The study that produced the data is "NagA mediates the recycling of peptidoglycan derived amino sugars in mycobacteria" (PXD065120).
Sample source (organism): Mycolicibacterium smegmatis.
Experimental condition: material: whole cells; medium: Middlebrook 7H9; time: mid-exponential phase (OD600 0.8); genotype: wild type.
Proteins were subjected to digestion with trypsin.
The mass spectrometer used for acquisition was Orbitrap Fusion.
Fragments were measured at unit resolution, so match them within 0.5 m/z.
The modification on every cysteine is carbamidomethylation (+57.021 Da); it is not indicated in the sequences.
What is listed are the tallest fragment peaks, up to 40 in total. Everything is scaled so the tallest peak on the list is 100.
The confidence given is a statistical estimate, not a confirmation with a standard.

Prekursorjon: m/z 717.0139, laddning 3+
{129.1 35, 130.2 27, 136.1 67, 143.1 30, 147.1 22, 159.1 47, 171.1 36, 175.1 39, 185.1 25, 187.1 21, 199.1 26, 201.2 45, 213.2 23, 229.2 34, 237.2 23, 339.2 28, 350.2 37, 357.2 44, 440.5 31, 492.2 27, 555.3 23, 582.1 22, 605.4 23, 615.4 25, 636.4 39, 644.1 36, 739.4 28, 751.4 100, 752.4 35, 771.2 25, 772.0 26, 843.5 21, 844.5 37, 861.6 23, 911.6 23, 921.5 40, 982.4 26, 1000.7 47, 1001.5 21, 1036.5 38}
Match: KPMPTWGSDLDGIDFDNIK (0.99)
Formula: C96H145N23O31S | Monoisotopic mass: 2148.0198 Da | Precursor mass error: +0.1 ppm | Explained intensity: 36% | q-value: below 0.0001 | From protein: FeS assembly protein SufB (sufB, A0QWZ9) | Position in protein: 72-90 | Residues the ladder does not order: K1-M3, P4-T5, W6-L10, G12-I13, F15-I18
Fragment annotation: {"y6": 751.4, "Imm-W": 159.1, "b3": 357.2, "y8": 921.5, "y5": 636.4, "y9": 1036.5, "y6 M+1": 752.4, "y1-H2O": 129.1, "b3-H2O": 339.2, "b9-H2O": 982.4, "b5": 555.3, "y1": 147.1}